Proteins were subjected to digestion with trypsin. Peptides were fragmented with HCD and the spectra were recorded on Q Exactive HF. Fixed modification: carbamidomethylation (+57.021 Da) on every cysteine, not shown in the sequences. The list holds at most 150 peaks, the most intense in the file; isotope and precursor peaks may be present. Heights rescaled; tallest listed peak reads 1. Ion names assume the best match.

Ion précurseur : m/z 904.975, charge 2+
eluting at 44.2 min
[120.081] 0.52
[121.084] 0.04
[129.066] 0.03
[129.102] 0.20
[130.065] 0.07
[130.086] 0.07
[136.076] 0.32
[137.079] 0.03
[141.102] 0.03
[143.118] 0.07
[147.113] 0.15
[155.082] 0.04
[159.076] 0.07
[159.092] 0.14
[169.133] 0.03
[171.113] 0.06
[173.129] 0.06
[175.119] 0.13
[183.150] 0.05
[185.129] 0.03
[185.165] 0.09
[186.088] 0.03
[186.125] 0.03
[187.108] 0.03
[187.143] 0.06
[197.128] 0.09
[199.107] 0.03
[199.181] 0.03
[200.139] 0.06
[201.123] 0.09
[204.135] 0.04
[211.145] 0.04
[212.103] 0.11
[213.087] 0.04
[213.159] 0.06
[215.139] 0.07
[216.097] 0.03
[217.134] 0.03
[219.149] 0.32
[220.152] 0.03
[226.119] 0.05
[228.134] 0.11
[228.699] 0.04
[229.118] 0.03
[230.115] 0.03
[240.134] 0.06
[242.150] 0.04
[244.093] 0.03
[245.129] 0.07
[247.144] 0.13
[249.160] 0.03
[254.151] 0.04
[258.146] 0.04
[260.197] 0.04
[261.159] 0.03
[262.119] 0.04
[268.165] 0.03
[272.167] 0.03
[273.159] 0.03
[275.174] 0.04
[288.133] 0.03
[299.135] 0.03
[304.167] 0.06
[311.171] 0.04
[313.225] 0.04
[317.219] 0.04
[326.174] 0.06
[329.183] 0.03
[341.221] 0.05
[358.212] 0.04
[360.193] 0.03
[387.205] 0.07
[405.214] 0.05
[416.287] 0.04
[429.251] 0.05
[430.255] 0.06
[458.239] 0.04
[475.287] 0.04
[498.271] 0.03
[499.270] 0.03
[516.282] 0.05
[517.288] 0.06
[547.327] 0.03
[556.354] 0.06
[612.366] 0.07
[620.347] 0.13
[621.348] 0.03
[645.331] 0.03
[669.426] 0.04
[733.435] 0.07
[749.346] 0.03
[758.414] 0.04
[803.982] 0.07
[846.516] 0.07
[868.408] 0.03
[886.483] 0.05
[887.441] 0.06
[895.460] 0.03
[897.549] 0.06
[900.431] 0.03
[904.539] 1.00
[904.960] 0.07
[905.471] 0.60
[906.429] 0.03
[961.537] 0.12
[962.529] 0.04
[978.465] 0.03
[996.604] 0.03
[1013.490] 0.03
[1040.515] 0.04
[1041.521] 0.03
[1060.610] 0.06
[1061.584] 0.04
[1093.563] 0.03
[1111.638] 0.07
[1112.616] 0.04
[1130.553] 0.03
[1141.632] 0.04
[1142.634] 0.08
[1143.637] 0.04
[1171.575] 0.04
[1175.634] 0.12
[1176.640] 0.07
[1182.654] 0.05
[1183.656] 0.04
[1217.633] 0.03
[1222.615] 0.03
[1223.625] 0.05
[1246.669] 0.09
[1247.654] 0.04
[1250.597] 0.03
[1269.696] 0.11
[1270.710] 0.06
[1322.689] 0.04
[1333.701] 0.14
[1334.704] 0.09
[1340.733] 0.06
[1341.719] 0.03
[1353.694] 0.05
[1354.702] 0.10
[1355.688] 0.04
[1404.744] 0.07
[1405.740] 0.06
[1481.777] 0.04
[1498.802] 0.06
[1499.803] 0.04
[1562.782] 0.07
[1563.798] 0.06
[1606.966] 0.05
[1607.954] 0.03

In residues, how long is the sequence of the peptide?
The peptide is 18 residues long.

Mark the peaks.
147.113,y1 +K
260.197,y2 +I
317.219,y3 +G
416.287,y4 +V
620.347,y6 +GM(ox)
733.435,y7 +L
846.516,y8 +L
961.537,y9 +D
1060.610,y10 +V
1175.634,y11 +D
1246.669,y12 +A
1333.701,y13 +S
1404.744,y14 +A
247.144,b2 +FV
304.167,b3 +G
405.214,b4 +T
749.346,b8
129.102,y1-H2O
130.086,y1-NH3
669.426,y7-CH4SO
996.604,y10-CH4SO
1111.638,y11-CH4SO
1498.802,y16-CH4SO
387.205,b4-H2O
458.239,b5-H2O
219.149,a2
212.103,internal-GTA-H2O
230.115,internal-GTA
240.134,internal-VGT-H2O
258.146,internal-VGT
329.183,internal-VGTA
120.081,imm. F
121.084,imm. F M+1
220.152,a2 M+1
621.348,y6 M+1
1176.640,y11 M+1
1334.704,y13 M+1
1405.740,y14 M+1
1499.803,y16-CH4SO M+1

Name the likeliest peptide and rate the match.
{"FVGTASADVDLLGM(ox)VGIK": "99%"}

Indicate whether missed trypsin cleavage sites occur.
None were missed.

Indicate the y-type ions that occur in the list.
y1, y2, y3, y4, y6, y7, y8, y9, y10, y11, y12, y13 and y14.

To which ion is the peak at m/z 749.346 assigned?
Assignment for m/z 749.346: b8, i.e. the first 8 residues (FVGTASAD), charge 1+.